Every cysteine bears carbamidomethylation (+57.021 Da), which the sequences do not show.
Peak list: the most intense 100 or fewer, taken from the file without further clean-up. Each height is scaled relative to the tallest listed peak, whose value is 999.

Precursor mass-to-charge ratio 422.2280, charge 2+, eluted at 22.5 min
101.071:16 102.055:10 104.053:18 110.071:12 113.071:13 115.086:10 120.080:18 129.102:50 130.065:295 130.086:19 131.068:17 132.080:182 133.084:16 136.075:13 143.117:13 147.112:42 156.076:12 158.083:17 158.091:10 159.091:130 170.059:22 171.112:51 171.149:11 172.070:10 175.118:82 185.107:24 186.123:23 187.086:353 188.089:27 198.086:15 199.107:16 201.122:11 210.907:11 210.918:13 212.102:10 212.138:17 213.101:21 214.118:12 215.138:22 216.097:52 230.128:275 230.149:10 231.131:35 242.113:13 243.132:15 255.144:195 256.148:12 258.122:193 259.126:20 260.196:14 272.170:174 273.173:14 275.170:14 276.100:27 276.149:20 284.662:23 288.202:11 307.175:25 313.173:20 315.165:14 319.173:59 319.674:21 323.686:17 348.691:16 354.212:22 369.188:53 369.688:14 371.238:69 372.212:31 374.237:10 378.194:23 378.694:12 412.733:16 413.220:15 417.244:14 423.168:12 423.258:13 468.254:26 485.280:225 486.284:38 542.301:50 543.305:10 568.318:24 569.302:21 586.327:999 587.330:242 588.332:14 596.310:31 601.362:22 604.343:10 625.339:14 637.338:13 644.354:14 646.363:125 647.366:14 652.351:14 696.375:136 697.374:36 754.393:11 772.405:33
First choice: AWTNVPR [firm, 99%]
Mods: none
Elemental formula: C38H58N12O10
Error: +1.8 ppm
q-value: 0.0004
Observed mass: 842.441 Da
Termini: one end was not made by the enzyme
Order not fixed by the main ion series: none
Peak labels: 586.33 y(5) | 230.13 a(2) | 587.33 y(5)+i | 485.28 y(4) | 255.14 y(2)-17 | 258.12 b(2) | 272.17 y(2) | 159.09 immonium W | 175.12 y(1) | 371.24 y(3) | 216.10 TN internal | 486.28 y(4)+i | 231.13 a(2)+i | 772.41 y(6) | 468.25 y(4)-17 | 568.32 y(5)-18 | 186.12 NV-28 internal | 284.66 y(5)-18(2+) | 378.19 y(6)-17(2+) | 354.21 y(3)-17 | 569.30 y(5)-17 | 259.13 b(2)+i | 198.09 TN-18 internal | 413.22 prec-18(2+) | 273.17 y(2)+i | 315.17 TNV internal | 588.33 y(5)+2i | 214.12 NV internal | 256.15 y(2)-17+i | 378.69 y(6)-17(2+)+i | 754.39 y(6)-18 | 158.09 y(1)-17

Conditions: The specimen is from Actinia fragacea. Sample details: extract: SDT buffer protein extract, trypsin digest. Enzyme: trypsin. For these measurements the instrument was Q Exactive HF.